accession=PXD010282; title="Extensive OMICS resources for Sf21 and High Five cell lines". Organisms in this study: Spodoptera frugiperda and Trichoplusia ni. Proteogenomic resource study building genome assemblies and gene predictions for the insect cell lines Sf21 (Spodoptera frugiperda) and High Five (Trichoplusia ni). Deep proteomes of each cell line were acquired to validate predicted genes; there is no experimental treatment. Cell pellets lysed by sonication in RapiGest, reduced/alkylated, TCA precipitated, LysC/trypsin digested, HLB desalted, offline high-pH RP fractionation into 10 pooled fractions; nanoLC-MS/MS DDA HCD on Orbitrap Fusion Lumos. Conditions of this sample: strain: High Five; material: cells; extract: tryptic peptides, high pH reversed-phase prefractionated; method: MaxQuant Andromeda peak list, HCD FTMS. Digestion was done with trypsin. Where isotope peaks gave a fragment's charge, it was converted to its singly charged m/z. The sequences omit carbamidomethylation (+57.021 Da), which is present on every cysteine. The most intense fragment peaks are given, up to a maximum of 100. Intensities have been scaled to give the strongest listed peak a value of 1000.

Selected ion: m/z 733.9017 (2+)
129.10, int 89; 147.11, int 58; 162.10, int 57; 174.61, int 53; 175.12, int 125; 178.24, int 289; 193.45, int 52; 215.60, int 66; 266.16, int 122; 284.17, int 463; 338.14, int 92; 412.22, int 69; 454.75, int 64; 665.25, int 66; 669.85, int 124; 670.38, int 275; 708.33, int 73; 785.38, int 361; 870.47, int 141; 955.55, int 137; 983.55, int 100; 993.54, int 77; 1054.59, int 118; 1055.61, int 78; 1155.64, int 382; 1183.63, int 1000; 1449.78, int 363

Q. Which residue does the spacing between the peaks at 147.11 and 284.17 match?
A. For a gap of 137.06, the match is histidine (H), with residue mass 137.06.

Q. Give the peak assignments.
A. 1183.63 [b(11)]; 284.17 [y(2)]; 1155.64 [a(11)]; 670.38 [b(6)]; 870.47 [b(8)]; 955.55 [a(9)]; 266.16 [y(2)-H2O]; 1054.59 [b(10)]; 983.55 [b(9)]; 338.14 [internal AEH]; 129.10 [y(1)-H2O]; 147.11 [y(1)]

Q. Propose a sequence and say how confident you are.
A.
1. RTALLDEAIAEHK 99%

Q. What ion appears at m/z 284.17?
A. That's y(2) at m/z 284.17, in other words the last 2 residues (HK), charge 1+.

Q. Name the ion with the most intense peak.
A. The ion at m/z 1183.63 is b(11), corresponding to the first 11 residues (RTALLDEAIAE), charge 1+.

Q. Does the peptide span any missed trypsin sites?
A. Missed cleavage count: 1; located after R1.

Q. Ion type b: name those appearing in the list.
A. b6, b8, b9, b10 and b11.